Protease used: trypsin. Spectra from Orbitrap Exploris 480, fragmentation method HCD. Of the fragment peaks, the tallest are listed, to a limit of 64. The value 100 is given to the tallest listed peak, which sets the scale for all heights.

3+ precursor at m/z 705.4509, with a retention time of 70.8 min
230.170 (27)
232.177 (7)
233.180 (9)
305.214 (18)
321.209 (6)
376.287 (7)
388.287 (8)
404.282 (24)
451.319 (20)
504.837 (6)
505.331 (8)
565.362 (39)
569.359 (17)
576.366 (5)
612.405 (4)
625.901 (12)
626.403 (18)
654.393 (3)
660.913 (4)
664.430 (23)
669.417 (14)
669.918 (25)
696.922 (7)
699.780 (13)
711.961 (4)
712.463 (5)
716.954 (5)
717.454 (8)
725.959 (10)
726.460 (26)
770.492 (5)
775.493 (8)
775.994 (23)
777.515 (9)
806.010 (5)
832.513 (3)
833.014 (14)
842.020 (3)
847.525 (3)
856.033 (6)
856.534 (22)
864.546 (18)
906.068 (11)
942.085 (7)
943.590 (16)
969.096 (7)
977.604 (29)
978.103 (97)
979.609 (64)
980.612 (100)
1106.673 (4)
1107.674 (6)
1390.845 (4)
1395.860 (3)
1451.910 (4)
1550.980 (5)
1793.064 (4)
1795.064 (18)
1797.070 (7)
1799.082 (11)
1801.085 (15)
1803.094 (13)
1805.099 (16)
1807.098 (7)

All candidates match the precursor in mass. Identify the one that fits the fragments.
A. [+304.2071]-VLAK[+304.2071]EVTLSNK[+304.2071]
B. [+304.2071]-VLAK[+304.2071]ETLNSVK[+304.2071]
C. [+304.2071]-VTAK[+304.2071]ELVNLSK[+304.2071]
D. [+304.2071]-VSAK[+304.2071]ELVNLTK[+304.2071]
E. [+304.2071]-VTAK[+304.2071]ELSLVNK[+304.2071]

Final answer: E, [+304.2071]-VTAK[+304.2071]ELSLVNK[+304.2071]. b and y ions matched to peaks: 6 for A, 6 for B, 11 for C, 4 for D and 17 for E.

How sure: 0.99
Annotation:
* 305.21 = cleaved tag
* 376.29 = a1+
* 404.28 = b1+
* 451.32 = y1+
* 504.84 = b4++
* 505.33 = b2+
* 565.36 = y2+
* 569.36 = b5++
* 576.37 = b3+
* 625.90 = b6++
* 664.43 = y3+
* 669.42 = b7++
* 699.78 = precursor-NH3+++
* 716.95 = b8-H2O++
* 717.45 = b8-H2O++ isotope
* 725.96 = b8++
* 775.49 = b9++
* 777.52 = y4+
* 832.51 = b10++
* 847.53 = y5-NH3+
* 856.03 = y10++
* 864.55 = y5+
* 1106.67 = y7+
* 1107.67 = y7+ isotope